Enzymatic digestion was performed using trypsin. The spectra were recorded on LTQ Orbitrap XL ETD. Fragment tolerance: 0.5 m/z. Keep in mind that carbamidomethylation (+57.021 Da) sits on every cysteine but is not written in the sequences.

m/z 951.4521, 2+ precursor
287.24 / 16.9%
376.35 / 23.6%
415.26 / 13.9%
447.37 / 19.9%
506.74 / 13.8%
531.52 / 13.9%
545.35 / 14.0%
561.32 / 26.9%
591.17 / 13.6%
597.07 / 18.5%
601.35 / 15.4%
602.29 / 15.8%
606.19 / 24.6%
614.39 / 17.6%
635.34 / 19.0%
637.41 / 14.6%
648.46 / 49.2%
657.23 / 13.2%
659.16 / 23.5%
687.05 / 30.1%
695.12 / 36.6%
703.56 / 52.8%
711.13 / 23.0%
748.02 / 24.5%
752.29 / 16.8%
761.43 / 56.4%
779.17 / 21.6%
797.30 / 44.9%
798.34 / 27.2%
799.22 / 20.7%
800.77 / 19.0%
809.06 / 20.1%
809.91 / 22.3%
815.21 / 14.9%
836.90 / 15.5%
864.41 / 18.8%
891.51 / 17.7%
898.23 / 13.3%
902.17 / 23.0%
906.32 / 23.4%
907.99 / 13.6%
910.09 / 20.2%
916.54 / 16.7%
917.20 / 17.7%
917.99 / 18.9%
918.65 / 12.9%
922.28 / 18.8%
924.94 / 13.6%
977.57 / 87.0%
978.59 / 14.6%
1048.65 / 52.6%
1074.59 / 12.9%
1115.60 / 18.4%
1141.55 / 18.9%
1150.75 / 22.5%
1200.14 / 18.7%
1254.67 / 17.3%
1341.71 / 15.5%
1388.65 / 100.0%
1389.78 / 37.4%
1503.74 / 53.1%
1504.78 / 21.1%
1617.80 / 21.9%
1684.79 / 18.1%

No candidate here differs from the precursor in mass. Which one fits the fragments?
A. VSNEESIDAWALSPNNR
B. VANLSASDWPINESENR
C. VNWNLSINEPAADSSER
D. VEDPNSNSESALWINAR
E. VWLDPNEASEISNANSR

It's E: VWLDPNEASEISNANSR.

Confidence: 99%
Ion assignments: 376.35 = y3, 447.37 = y4, 561.32 = y5, 648.46 = y6, 695.12 = y13++, 761.43 = y7, 809.06 = y15++, 902.17 = y16++, 977.57 = y9, 978.59 = y9 13C, 1048.65 = y10, 1141.55 = b10, 1254.67 = b11, 1341.71 = b12, 1388.65 = y13, 1389.78 = y13 13C, 1503.74 = y14, 1504.78 = y14 13C